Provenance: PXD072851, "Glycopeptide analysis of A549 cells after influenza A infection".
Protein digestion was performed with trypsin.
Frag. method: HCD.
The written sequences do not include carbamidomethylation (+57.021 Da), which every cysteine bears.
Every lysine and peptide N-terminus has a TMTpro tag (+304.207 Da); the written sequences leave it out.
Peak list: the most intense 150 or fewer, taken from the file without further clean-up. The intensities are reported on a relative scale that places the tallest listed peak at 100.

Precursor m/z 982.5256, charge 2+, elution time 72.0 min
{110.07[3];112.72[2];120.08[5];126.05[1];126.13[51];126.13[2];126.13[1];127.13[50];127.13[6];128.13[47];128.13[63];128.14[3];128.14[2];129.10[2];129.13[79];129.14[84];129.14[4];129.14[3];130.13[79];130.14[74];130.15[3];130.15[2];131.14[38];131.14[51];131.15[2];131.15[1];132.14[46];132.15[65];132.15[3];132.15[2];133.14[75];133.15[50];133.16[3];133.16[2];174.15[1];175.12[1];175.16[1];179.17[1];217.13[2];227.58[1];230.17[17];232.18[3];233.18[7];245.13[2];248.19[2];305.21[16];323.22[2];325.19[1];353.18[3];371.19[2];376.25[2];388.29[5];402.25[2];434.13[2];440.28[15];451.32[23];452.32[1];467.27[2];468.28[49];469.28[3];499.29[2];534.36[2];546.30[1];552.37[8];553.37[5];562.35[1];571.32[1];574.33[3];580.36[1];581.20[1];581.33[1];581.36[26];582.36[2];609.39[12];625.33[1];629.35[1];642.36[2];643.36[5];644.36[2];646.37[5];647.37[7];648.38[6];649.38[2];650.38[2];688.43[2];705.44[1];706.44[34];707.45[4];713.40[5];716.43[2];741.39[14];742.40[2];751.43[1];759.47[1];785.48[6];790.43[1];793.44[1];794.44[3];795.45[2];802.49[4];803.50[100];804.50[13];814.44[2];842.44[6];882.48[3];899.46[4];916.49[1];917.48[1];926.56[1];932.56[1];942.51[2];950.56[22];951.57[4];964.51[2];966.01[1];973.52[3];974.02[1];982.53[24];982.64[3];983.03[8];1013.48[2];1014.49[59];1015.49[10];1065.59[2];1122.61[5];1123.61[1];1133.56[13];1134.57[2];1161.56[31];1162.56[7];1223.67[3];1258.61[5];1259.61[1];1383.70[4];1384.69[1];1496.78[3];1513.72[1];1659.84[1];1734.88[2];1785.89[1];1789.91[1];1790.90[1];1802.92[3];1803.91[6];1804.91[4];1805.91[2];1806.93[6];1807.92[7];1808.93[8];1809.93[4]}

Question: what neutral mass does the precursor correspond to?
Result 1963.037 Da; calc: (m/z − 1.00728) × 2.

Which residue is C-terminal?
K = lysine.

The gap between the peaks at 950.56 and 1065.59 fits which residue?
The distance between the peaks is 115.03, which fits the residue mass of aspartate (D), 115.03.

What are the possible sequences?
YICTGDFPPGTK [near certain, 99%]

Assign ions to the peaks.
mz,ion
120.08,imm. F
126.13,reporter ion
126.13,reporter ion
126.13,reporter ion
127.13,reporter ion
127.13,reporter ion
128.13,reporter ion
128.13,reporter ion
128.14,reporter ion
128.14,reporter ion
129.13,reporter ion
129.14,reporter ion
129.14,reporter ion
129.14,reporter ion
130.13,reporter ion
130.14,reporter ion
130.15,reporter ion
130.15,reporter ion
131.14,reporter ion
131.14,reporter ion
131.15,reporter ion
131.15,reporter ion
132.14,reporter ion
132.15,reporter ion
132.15,reporter ion
132.15,reporter ion
133.14,reporter ion
133.15,reporter ion
133.16,reporter ion
217.13,internal FP-CO
245.13,internal FP
305.21,cleaved tag
353.18,internal PPGT
434.13,internal CTGD
440.28,a1
451.32,y1
452.32,y1 isotope
467.27,y6-NH3^2+
468.28,b1
469.28,b1 isotope
534.36,y2-H2O
552.37,y2
553.37,y2 isotope
581.36,b2
582.36,b2 isotope
609.39,y3
688.43,y4-H2O
706.44,y4
707.45,y4 isotope
713.40,a3
741.39,b3
742.40,b3 isotope
785.48,y5-H2O
803.50,y5
804.50,y5 isotope
814.44,a4
842.44,b4
899.46,b5
932.56,y6-H2O
950.56,y6
951.57,y6 isotope
973.52,parent-H2O^2+
974.02,parent-H2O^2+ isotope
982.53,parent^2+
983.03,parent^2+ isotope
1014.49,b6
1015.49,b6 isotope
1065.59,y7
1122.61,y8
1123.61,y8 isotope
1133.56,a7
1134.57,a7 isotope
1161.56,b7
1162.56,b7 isotope
1223.67,y9
1258.61,b8
1259.61,b8 isotope
1383.70,y10
1496.78,y11
1513.72,b11

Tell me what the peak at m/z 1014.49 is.
m/z 1014.49 = b6; the first 6 residues (YICTGD), charge 1+.

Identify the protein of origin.
DNA repair protein RAD50 (RAD50, Q92878, Homo sapiens), residues 51 to 62.